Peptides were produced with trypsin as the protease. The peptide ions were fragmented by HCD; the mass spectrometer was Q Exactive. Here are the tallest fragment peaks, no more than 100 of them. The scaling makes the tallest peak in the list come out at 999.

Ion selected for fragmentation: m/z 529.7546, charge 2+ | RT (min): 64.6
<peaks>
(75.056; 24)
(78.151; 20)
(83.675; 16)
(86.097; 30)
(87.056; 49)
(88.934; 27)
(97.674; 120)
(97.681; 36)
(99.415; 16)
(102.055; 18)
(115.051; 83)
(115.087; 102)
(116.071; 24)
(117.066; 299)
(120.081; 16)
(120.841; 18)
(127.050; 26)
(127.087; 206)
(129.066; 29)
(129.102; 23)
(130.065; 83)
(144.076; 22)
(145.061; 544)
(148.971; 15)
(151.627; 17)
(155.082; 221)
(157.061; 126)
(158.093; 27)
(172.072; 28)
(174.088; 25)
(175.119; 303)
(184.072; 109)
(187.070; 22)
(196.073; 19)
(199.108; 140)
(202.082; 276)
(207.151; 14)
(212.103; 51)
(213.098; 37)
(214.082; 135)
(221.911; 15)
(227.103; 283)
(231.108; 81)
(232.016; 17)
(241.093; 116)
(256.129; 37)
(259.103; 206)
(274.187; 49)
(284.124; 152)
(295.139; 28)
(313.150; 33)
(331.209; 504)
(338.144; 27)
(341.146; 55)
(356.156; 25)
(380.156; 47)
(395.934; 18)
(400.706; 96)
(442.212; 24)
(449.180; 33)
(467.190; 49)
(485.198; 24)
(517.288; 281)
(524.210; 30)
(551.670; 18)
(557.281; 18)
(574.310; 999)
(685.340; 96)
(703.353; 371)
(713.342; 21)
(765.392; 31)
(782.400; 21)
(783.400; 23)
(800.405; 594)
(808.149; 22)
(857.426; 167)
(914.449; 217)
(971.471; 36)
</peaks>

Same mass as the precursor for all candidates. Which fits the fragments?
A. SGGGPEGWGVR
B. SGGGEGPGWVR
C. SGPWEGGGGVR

Option: A; peptide: SGGGPEGWGVR.

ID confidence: very high
Explained peaks:
- 87.056: internal GG-CO
- 102.055: immonium E
- 115.051: internal GG
- 117.066: a2
- 127.050: b2-H2O
- 127.087: internal GP-CO
- 145.061: b2
- 155.082: internal GP
- 158.093: y1-NH3
- 172.072: internal GGG
- 174.088: a3
- 175.119: y1
- 184.072: b3-H2O
- 187.070: internal EG
- 199.108: internal PE-CO
- 202.082: b3
- 212.103: internal GGP
- 227.103: internal PE
- 231.108: a4
- 241.093: b4-H2O
- 259.103: b4
- 274.187: y2
- 284.124: internal GPE
- 331.209: y3
- 338.144: b5-H2O
- 341.146: internal GGPE
- 356.156: b5
- 400.706: y7^2+
- 467.190: b6-H2O
- 485.198: b6
- 517.288: y4
- 524.210: b7-H2O
- 557.281: y5-NH3
- 574.310: y5
- 685.340: y6-H2O
- 703.353: y6
- 782.400: y7-H2O
- 800.405: y7
- 857.426: y8
- 914.449: y9
- 971.471: y10